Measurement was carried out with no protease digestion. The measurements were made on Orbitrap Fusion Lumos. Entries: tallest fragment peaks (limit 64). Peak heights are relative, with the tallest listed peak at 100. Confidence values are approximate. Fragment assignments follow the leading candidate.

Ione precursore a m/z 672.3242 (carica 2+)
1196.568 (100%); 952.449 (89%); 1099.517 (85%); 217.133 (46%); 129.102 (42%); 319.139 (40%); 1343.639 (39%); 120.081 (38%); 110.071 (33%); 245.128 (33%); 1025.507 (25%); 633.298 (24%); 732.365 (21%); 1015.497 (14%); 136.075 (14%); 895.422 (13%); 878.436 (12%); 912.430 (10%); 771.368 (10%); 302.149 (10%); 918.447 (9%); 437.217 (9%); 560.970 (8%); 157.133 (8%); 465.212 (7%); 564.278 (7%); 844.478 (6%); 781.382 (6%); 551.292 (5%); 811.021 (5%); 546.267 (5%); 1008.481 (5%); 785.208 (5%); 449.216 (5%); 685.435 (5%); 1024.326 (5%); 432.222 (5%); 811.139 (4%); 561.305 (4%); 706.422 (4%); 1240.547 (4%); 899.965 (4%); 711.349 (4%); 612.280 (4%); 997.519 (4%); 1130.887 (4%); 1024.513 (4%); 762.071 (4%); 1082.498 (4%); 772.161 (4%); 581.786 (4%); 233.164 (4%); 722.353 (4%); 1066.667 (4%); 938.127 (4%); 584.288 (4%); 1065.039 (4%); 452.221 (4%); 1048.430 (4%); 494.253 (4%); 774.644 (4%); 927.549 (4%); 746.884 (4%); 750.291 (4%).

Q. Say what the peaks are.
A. 110.07 is Imm-H | 120.08 is Imm-F | 136.08 is Imm-Y | 217.13 is a2 | 245.13 is b2 | 302.15 is int. PFG | 319.14 is y2 | 432.22 is y3 | 449.22 is b4 | 452.22 is int. SNIH | 465.21 is int. PFGY | 546.27 is y4 | 564.28 is int. PFGYV | 581.79 is b10++ | 584.29 is a5 | 612.28 is b5 | 633.30 is y5 | 711.35 is b6 | 732.37 is y6 | 895.42 is y7 | 912.43 is b8 | 952.45 is y8 | 1008.48 is b9-NH3 | 1025.51 is b9 | 1082.50 is y9-NH3 | 1099.52 is y9 | 1196.57 is y10 | 1343.64 is parent

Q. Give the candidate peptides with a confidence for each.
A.
  FPFGYVSNIHY, 0.99

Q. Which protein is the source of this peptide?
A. Chromatin assembly factor 1 subunit B (CHAF1B, Q13112, Homo sapiens), residues 336 to 346.